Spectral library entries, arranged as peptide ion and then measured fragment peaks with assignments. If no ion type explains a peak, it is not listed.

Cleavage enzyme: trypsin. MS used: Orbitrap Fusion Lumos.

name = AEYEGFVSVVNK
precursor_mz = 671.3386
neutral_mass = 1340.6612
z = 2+
120.081 / 0.433 (F immonium)
129.102 / 0.584 (y1-H2O+)
130.086 / 0.196 (y1-NH3+)
136.076 / 1.000 (Y immonium)
147.113 / 0.367 (y1+)
173.092 / 0.399 (a2+)
201.087 / 0.439 (b2+)
244.130 / 0.079 (y2-NH3+)
261.157 / 0.289 (y2+)
350.137 / 0.101 (internal YEG)
360.226 / 0.214 (y3+)
364.152 / 0.105 (b3+)
459.295 / 0.097 (y4+)
546.328 / 0.297 (y5+)
645.395 / 0.190 (y6+)
792.461 / 0.106 (y7+)
849.489 / 0.620 (y8+)
960.521 / 0.066 (y9-H2O+)
978.528 / 0.264 (y9+)
1141.594 / 0.241 (y10+)
END
Assignment confidence: very strong, 99%